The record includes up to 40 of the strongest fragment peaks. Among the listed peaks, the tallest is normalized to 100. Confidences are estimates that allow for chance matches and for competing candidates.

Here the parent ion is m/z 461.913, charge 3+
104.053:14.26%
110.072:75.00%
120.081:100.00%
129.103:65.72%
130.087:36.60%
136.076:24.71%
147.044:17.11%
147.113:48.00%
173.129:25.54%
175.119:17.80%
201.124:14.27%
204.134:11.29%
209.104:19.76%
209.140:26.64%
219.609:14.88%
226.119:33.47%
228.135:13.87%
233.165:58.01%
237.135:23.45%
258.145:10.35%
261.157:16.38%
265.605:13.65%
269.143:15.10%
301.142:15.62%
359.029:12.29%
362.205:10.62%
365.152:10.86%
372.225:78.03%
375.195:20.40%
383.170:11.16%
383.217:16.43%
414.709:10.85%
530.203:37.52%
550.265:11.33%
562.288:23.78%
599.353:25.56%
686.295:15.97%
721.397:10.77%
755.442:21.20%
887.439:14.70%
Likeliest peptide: unidentified
Measured neutral mass: 1382.717 Da

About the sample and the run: Organism of origin: Mus musculus. Recorded for this sample: material: brain tryptic digest; dose: 100 ng peptide injected. The digestion used trypsin. The peptide ions were fragmented by HCD; the mass spectrometer was Q Exactive.